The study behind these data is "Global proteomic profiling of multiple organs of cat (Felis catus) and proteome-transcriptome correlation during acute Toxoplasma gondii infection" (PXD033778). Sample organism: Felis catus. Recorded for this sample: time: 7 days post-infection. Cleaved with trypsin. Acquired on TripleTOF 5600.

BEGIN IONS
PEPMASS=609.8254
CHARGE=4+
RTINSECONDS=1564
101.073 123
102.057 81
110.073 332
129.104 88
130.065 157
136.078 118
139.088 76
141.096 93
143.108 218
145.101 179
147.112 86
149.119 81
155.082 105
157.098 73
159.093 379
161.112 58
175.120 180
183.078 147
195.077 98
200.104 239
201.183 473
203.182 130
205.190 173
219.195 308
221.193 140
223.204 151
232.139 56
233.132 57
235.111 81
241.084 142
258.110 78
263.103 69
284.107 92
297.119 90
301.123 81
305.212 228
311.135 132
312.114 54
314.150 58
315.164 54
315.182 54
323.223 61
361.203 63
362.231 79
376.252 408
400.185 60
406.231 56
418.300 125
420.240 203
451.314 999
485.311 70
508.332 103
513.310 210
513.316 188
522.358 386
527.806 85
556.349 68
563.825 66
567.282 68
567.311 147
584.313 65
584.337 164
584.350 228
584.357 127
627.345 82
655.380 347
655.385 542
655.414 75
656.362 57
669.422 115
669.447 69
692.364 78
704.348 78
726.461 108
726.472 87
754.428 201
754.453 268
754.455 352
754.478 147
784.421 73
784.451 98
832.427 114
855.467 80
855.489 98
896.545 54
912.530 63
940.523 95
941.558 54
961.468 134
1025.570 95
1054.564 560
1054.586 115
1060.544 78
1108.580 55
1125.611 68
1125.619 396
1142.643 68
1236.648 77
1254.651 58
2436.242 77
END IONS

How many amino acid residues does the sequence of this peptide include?
Residues: 17.

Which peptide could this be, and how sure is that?
[iTRAQ8plex]-AHAAVWNAQEAQADFAK[iTRAQ8plex] (near certain)

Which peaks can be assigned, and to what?
451.314 → y1
522.358 → y2
669.422 → y3
784.451 → y4
855.489 → y5
1054.586 → y7
527.806 → y7²⁺
376.252 → b1
513.310 → b2
584.350 → b3
655.385 → b4
754.453 → b5
940.523 → b6
1054.564 → b7
1125.611 → b8
627.345 → b9²⁺
1108.580 → b8-NH3
1236.648 → b9-NH3
485.311 → a2
556.349 → a3
726.461 → a5
400.185 → int AQEA
101.073 → imm. Q
110.073 → imm. H
159.093 → imm. W
305.212 → whole tag